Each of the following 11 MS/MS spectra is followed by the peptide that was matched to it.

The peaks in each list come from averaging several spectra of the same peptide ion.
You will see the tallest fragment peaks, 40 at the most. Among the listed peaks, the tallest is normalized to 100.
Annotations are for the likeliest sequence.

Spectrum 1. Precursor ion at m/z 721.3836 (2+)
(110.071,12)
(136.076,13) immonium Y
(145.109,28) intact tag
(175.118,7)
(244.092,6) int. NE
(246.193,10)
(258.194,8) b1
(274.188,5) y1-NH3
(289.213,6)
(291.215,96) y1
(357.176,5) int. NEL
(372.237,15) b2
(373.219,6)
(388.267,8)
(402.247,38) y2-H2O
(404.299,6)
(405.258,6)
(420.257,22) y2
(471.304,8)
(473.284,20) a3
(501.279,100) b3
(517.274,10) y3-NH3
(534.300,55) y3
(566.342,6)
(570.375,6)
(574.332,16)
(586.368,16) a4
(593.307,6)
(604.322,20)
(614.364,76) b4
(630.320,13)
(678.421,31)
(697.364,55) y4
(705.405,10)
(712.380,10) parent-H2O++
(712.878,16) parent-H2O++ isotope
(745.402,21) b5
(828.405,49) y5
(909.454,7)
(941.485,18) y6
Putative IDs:
- [iTRAQ4plex]-LNELMYNEK[iTRAQ4plex] (0.99)

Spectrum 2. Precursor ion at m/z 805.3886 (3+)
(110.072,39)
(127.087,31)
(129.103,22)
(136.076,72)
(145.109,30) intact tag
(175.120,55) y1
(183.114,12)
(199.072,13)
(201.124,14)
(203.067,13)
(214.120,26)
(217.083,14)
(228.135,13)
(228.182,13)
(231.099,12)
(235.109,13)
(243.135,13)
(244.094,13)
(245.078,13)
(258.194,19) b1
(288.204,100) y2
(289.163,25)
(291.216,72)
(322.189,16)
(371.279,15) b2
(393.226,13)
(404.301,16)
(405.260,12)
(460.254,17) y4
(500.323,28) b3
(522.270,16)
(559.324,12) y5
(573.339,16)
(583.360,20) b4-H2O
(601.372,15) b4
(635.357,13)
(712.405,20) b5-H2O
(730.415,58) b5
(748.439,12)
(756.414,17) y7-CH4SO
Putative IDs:
- [iTRAQ4plex]-IIETELSDASDFENM[Oxidation]VGDLR (0.90)

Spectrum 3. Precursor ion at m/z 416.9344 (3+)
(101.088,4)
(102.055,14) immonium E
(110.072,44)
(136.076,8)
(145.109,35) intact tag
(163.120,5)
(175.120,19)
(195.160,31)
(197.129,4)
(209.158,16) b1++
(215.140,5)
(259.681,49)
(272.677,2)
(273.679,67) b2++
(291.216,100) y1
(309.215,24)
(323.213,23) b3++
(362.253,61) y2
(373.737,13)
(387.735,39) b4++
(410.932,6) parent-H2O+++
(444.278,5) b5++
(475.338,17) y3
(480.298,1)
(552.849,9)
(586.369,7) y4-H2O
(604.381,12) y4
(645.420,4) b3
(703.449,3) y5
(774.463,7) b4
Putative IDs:
- [iTRAQ4plex]-K[iTRAQ4plex]EVEIAK[iTRAQ4plex] (0.99)

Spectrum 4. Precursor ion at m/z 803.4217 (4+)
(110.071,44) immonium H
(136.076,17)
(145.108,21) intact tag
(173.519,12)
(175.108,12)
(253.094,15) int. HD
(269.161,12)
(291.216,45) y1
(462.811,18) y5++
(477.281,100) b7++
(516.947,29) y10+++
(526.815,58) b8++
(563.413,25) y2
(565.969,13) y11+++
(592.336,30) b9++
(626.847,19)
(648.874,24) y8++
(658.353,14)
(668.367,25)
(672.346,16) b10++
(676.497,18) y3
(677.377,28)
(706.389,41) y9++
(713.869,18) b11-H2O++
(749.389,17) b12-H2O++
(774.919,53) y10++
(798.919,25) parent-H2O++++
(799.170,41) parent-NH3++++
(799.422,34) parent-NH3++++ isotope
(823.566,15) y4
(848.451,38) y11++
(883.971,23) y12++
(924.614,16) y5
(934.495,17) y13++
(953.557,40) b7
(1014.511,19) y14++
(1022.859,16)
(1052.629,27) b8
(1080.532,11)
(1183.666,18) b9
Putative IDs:
- [iTRAQ4plex]-LVRPEVDVMC[Carbamidomethyl]TAFHDNEETFLK[iTRAQ4plex]K[iTRAQ4plex] (0.99)

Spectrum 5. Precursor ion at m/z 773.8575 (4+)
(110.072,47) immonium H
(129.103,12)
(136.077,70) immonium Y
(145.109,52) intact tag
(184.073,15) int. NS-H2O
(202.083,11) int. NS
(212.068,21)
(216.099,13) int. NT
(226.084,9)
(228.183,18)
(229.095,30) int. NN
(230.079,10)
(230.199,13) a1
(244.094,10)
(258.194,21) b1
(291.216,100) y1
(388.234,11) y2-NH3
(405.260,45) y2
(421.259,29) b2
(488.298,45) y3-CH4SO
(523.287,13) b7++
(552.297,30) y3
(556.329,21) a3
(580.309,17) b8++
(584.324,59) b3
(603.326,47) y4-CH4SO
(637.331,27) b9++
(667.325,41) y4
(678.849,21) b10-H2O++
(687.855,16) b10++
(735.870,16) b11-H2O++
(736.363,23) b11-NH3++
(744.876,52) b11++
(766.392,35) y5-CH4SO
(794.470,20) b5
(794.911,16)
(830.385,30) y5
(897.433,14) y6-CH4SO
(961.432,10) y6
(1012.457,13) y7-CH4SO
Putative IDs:
- [iTRAQ4plex]-IYYPIHNNNTNVNNNSDMYDM[Oxidation]NK[iTRAQ4plex] (0.99)

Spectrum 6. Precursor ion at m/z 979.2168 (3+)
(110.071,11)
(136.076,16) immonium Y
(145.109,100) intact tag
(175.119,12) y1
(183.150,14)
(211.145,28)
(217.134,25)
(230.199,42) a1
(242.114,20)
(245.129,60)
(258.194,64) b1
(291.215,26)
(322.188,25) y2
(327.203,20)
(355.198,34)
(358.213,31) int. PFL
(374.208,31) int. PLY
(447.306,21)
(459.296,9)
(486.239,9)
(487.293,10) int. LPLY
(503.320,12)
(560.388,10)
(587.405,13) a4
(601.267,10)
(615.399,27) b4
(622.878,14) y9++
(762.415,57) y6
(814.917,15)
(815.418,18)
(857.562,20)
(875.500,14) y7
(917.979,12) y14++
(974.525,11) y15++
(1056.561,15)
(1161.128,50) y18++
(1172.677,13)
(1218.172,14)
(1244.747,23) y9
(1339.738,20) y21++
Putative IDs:
- [iTRAQ4plex]-IPFLPLYITTC[Carbamidomethyl]NNPK[iTRAQ4plex]LPTLEFR (0.90)

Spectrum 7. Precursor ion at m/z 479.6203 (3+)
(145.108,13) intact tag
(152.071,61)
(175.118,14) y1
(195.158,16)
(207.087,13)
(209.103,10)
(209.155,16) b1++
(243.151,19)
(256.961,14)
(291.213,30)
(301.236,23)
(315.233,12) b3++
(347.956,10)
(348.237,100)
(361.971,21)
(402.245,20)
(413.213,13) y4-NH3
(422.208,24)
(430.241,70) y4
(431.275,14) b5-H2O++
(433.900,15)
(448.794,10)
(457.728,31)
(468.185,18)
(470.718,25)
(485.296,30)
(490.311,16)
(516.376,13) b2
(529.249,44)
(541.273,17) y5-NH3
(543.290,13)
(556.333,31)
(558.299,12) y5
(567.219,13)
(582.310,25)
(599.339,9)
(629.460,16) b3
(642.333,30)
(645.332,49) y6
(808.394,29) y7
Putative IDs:
- [iTRAQ4plex]-K[iTRAQ4plex]VIYSQPSAR (0.99)

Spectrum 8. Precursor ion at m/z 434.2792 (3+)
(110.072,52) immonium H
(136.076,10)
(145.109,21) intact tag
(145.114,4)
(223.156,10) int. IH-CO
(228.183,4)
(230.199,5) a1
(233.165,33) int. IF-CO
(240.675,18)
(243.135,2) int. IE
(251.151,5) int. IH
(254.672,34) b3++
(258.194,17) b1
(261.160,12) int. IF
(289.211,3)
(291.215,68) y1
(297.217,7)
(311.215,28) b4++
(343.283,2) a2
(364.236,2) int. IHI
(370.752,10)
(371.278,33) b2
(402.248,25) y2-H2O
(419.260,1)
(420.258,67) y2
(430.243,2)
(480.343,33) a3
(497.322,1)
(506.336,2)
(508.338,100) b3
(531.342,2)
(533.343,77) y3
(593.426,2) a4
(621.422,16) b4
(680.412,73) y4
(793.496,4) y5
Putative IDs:
- [iTRAQ4plex]-IIHIFIEK[iTRAQ4plex] (0.99)

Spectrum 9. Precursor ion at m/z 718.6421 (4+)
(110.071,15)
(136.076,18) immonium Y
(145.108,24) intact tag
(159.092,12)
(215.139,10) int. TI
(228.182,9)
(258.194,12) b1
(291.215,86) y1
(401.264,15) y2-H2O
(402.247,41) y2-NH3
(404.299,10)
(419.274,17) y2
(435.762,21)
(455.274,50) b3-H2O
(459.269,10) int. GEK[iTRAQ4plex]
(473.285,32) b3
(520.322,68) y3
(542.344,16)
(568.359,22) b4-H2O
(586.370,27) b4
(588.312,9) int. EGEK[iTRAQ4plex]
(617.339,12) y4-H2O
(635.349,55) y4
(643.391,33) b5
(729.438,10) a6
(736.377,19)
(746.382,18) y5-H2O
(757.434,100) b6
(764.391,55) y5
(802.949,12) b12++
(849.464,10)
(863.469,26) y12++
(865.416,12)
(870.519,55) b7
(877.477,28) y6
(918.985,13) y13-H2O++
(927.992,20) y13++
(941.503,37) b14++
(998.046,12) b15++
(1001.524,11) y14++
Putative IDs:
- [iTRAQ4plex]-LNTIGNLFEGEK[iTRAQ4plex]YNILEDTQK[iTRAQ4plex] (0.99)

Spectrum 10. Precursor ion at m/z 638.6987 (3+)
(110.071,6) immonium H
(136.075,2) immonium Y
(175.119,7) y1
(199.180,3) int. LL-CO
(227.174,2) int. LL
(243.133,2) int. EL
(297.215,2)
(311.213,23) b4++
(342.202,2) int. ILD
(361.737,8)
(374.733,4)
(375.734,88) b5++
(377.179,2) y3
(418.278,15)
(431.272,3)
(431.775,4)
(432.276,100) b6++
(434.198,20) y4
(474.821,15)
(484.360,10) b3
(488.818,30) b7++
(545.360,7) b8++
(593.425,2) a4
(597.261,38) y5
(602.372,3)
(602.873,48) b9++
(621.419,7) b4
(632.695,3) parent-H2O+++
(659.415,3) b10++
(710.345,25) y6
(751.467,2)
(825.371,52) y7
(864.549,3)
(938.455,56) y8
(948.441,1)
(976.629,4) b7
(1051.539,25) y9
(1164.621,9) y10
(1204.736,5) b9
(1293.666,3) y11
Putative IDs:
- [iTRAQ4plex]-ILLHELILDIYGSDR (0.99)

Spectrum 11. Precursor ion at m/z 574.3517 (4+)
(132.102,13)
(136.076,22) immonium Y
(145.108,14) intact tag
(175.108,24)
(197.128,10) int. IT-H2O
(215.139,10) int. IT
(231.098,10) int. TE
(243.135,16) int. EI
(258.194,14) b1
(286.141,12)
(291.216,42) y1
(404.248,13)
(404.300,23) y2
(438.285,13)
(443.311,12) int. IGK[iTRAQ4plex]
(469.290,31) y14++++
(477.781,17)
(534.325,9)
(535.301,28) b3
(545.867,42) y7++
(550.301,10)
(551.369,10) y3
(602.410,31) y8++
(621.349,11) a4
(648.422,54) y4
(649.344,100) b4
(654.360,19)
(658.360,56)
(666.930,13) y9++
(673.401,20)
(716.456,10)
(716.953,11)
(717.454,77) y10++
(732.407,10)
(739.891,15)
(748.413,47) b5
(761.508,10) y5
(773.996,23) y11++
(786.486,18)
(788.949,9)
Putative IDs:
- [iTRAQ4plex]-IYNNVITEIGK[iTRAQ4plex]LPFLK[iTRAQ4plex] (0.99)

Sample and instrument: organism=Plasmodium falciparum. The data were collected using HCD fragmentation.